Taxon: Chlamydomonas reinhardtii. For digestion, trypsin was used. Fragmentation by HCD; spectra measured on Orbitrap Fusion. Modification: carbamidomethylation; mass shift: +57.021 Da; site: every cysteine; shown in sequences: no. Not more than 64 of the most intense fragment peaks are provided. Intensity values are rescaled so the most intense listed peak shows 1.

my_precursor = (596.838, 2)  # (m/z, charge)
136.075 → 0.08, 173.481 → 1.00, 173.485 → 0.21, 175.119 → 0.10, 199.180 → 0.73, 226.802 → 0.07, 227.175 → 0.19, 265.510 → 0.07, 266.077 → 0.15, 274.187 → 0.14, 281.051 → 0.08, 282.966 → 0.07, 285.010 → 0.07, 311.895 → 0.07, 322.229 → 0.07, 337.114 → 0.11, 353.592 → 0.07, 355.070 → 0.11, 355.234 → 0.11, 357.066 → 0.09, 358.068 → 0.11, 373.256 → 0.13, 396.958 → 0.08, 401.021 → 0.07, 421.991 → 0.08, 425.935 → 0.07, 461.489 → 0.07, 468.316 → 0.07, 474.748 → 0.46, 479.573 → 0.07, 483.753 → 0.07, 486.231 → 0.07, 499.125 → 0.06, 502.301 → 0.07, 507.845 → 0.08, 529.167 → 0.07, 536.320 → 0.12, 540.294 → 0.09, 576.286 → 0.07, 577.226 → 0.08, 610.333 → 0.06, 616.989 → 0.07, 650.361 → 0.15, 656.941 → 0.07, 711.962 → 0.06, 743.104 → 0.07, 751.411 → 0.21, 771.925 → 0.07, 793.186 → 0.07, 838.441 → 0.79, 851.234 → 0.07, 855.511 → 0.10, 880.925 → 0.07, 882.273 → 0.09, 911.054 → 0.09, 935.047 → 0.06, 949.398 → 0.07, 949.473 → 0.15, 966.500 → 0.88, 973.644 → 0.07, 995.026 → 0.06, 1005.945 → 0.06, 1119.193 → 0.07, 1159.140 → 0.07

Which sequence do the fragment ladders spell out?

The precursor has m/z 596.838 and charge 2+, which gives a neutral mass of 1191.661 Da.

y series | from C-terminus | start H2O + H+ (19.018):
y1 175.119: +156.101 = R
y2 274.187: +99.068 = V
y3 373.256: +99.069 = V
y4 536.320: +163.064 = Y
y5 650.361: +114.041 = N
y6 751.411: +101.050 = T
y7 838.441: +87.030 = S
y8 966.500: +128.059 = Q
Last y -> MH+ (whole peptide): 226.17 = a mass that would fit L/I + L/I

Stepping through the b ions from the N-terminus, beginning from a proton (1.007):
b2 227.175: +226.168 = a mass that would fit L/I + L/I
b3 355.234: +128.059 = Q

These singly charged ions give only part of the sequence: {226.168}QSTNYVVR.

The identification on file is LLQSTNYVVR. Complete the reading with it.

LL weighs 226.168, for the gap of 226.168.
Calculated mass 1191.661 Da; observed 1191.661 Da.

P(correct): 99%
Labelled peaks:
mz,ion
136.075,immonium Y
175.119,y1+
199.180,a2+
227.175,b2+
274.187,y2+
355.234,b3+
373.256,y3+
474.748,y8-H2O++
483.753,y8++
536.320,y4+
540.294,y9++
650.361,y5+
751.411,y6+
838.441,y7+
949.473,y8-NH3+
966.500,y8+